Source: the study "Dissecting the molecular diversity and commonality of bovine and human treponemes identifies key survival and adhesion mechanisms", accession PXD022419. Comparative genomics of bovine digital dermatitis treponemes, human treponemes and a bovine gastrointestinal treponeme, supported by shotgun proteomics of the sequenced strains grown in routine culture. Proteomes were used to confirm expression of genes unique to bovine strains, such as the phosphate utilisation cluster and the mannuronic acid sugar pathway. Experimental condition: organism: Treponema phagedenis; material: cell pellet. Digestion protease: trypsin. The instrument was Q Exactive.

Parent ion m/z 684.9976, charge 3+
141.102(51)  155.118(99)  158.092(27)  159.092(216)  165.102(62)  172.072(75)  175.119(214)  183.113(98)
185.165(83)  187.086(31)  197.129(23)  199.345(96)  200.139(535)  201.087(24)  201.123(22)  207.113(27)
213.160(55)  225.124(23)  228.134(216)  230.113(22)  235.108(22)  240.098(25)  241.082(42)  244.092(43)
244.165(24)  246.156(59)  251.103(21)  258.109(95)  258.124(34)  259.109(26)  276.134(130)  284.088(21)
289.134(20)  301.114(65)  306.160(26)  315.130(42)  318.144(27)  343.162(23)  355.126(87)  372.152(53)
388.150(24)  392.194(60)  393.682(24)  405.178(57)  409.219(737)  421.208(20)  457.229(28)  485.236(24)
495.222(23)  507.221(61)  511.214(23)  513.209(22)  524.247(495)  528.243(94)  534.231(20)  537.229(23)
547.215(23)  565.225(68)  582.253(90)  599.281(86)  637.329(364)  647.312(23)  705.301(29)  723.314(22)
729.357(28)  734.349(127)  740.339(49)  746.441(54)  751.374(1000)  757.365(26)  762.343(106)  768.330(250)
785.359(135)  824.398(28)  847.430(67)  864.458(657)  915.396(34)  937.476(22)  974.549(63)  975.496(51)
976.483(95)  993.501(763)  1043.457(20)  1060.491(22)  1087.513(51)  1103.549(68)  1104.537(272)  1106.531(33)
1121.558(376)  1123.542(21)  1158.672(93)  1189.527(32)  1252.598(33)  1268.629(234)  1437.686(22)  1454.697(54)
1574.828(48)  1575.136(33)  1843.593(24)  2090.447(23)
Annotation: y1 175.119 | y2 246.156 | y3 409.219 | y4 524.247 | y5 637.329 | y6 751.374 | y7 864.458 | y8 993.501 | y9 1121.558 | y10 1268.629 | y11 1454.697 | b2 228.134 | b5 528.243 | b6 599.281 | b7 785.359 | b9 1060.491 | b10 1189.527 | y1-NH3 158.092 | y3-NH3 392.194 | y4-NH3 507.221 | y6-NH3 734.349 | y7-NH3 847.430 | y8-H2O 975.496 | y8-NH3 976.483 | y9-H2O 1103.549 | y9-NH3 1104.537 | y11-NH3 1437.686 | b5-NH3 511.214 | b6-NH3 582.253 | b7-NH3 768.330 | b8-NH3 915.396 | b9-NH3 1043.457 | a2 200.139 | a7 757.365 | internal GN 172.072 | internal EA 201.087 | internal YA-CO 207.113 | internal QE-CO 230.113 | internal YA 235.108 | internal QE-H2O 240.098 | internal NE 244.092 | internal QE 258.109 | internal AW 258.124 | internal FQ 276.134 | internal GNE 301.114 | internal NEA 315.130 | internal NID 343.162 | internal GNEA 372.152 | internal FQE 405.178 | internal QELN 485.236 | internal EAWF 534.231 | imm W 159.092
Best candidate: NIGNEAWFQELNIDYAR (confidence 99%)
Modifications: none
Molecular formula: C92H133N25O29
Calculated mass: 2051.9701 Da
Precursor error: +0.4 ppm
Cleavages seen: 13 of 16
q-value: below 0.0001
Neutral mass: 2051.971 Da
Order not shown by the fragments: N1-I2, G3-E5